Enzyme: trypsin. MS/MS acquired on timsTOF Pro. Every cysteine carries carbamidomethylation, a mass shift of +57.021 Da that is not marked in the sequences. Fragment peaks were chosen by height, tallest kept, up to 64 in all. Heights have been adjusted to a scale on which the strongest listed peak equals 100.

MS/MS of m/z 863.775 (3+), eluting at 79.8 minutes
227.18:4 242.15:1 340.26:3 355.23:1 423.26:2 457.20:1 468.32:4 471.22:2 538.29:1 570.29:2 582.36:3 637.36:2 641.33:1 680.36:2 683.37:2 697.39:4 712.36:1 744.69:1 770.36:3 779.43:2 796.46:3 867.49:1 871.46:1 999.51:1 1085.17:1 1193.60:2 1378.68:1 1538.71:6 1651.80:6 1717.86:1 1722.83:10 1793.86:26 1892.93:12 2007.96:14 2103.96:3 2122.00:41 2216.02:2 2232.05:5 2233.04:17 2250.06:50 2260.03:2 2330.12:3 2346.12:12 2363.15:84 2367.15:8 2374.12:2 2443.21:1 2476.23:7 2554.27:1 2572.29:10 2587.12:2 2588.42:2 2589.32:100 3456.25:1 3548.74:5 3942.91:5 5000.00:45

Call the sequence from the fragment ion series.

The precursor sits at m/z 863.775 with charge 3+, so the neutral mass is 2588.303 Da.

The y series is read from the C-terminus and starts from water plus a proton (19.018):
y? 423.26: +404.24 = unidentified residues
y? 538.29: +115.03 = D
y? 637.36: +99.07 = V
y? 871.46: +234.10 = maybe A + Y, or F + S, or H + P; order not shown
y? 999.51: +128.05 = Q
y? 1193.60: +194.09 = maybe G + H, or P + P; order not shown
y? 1378.68: +185.08 = maybe A + N, or G + Q; order not shown
y? 1538.71: +160.03 = C(+57.02)
y? 1651.80: +113.09 = L/I
y? 1722.83: +71.03 = A
y? 1793.86: +71.03 = A
y? 1892.93: +99.07 = V
y? 2007.96: +115.03 = D
y? 2122.00: +114.04 = N
y? 2250.06: +128.06 = Q
y? 2363.15: +113.09 = L/I
y? 2476.23: +113.08 = L/I
Step from the final y ion to the whole peptide (MH+): 113.08 = L/I

b ladder, starting at 1.007 for a proton, read from the N-terminus:
b2 227.18: +226.17 = possibly L/I + L/I
b3 340.26: +113.08 = L/I
b4 468.32: +128.06 = Q
b5 582.36: +114.04 = N
b6 697.39: +115.03 = D
b7 796.46: +99.07 = V
b8 867.49: +71.03 = A
b? 2330.12: +1462.63 = unidentified residues
b? 2443.21: +113.09 = L/I
Step from the final b ion to the whole peptide (MH+ - H2O): 128.09 = K

Joining the ladders at b 2330.12 and y 423.26: 163.06 = Y

Combined: LLLQNDVAALC<gap 185.08><gap 194.09>Q<gap 234.10>VDYLK. These steps give only the mass of each gap. Each L may be isoleucine.

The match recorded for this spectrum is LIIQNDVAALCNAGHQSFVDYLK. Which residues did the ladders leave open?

NA accounts for the 185.08 gap (calc. 185.080).
GH accounts for the 194.09 gap (calc. 194.080).
SF accounts for the 234.10 gap (calc. 234.100).
Whole peptide: calculated 2588.306 Da, measured 2588.303.

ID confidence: 99%
Assigned peaks:
b2: 227.18
int. IQ: 242.15
b3: 340.26
int. IIQ: 355.23
y3: 423.26
int. QNDV: 457.20
b4: 468.32
int. IQND: 471.22
y4: 538.29
b5: 582.36
y5: 637.36
b6-NH3: 680.36
b6: 697.39
b7-NH3: 779.43
b7: 796.46
b8: 867.49
y7: 871.46
y8: 999.51
y10: 1193.60
y12: 1378.68
y13: 1538.71
y14: 1651.80
y15: 1722.83
y16: 1793.86
y17: 1892.93
y18: 2007.96
y19: 2122.00
y20-H2O: 2232.05
y20-NH3: 2233.04
y20: 2250.06
b21: 2330.12
y21-NH3: 2346.12
y21: 2363.15
b22: 2443.21
y22: 2476.23
parent: 2589.32